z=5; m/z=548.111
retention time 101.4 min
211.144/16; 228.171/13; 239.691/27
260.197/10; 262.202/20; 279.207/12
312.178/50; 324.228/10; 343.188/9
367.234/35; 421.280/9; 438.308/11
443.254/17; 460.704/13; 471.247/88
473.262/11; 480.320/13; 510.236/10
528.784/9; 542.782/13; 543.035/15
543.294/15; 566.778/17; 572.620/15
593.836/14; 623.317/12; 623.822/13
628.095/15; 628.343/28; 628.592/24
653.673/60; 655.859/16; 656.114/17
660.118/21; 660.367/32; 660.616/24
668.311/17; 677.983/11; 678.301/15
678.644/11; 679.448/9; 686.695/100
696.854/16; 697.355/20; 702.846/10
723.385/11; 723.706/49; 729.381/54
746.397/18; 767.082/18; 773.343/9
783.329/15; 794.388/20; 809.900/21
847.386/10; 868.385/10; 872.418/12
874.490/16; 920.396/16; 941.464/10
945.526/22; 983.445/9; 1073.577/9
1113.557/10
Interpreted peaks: 260.197 (y2 +LK); 746.397 (y6); 874.490 (y7 +K); 945.526 (y8 +A); 473.262 (y8^2+); 1073.577 (y9 +Q); 593.836 (y10^2+ +L); 653.673 (y16^3+); 686.695 (y17^3+ +V); 729.381 (y18^3+ +Q); 767.082 (y19^3+ +L); 228.171 (b2 +VK); 438.308 (b4 +PL); 679.448 (b6 +LQ); 528.784 (y9-NH3^2+); 211.144 (b2-NH3); 421.280 (b4-NH3); 324.228 (internal PLL)
Call: VKPLLQVTRQEEELQAKDEELLK
Probability correct: 0.99
Modified residues: none
Monoisotopic mass: 2735.5069 Da
Cleavages seen: 11 of 22
Protein match: Myosin-10 (MYH10, P35580)
Location: 841-863
Order not fixed by the main ion series: V1-K2, P3-L4, T8-E13, D18-L21, L22-K23
Probably co-isolated: RWQPPEFLLVHDSGPDHR [z=4] - 312.178 (y2); 343.188 (b2); 471.247 (b3); 668.311 (y6); 920.396 (y8); 941.464 (b7)

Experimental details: In terms of species, the sample is from Homo sapiens. Sample conditions: strain: HEK293T; material: cells. The protease here was trypsin. Fragmentation | HCD.